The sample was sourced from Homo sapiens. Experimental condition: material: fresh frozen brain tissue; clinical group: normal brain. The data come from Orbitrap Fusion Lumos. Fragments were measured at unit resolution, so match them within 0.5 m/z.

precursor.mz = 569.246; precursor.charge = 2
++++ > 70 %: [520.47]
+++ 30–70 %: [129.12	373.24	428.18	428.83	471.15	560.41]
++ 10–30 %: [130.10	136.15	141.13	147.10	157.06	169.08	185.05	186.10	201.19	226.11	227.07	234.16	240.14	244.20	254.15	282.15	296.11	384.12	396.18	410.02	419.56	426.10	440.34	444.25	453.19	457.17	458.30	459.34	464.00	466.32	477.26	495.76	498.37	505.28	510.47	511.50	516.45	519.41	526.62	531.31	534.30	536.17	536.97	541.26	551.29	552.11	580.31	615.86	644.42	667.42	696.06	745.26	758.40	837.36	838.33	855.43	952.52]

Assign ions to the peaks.
147.10 (y(1)+), 373.24 (y(3)+), 444.25 (y(4)+), 531.31 (y(5)+), 644.42 (y(6)+), 758.40 (y(7)+), 855.43 (y(8)+), 428.18 (y(8)++), 129.12 (y(1)-H2O+), 952.52 (y(9)-H2O+), 185.05 (b(2)-H3PO4+), 282.15 (b(3)-H3PO4+), 396.18 (b(4)-H3PO4+), 520.47 (precursor-H3PO4++), 560.41 (precursor-H2O++)

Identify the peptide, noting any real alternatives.
S[Phospho]DPNLSAPEK (0.98)

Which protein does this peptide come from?
Dedicator of cytokinesis protein 4 (DOCK4, Q8N1I0), residues 1750 to 1759.

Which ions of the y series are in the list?
y1, y3, y4, y5, y6, y7 and y8.

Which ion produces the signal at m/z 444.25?
For m/z 444.25, the assignment is y(4)+: the last 4 residues (APEK), charge 1+.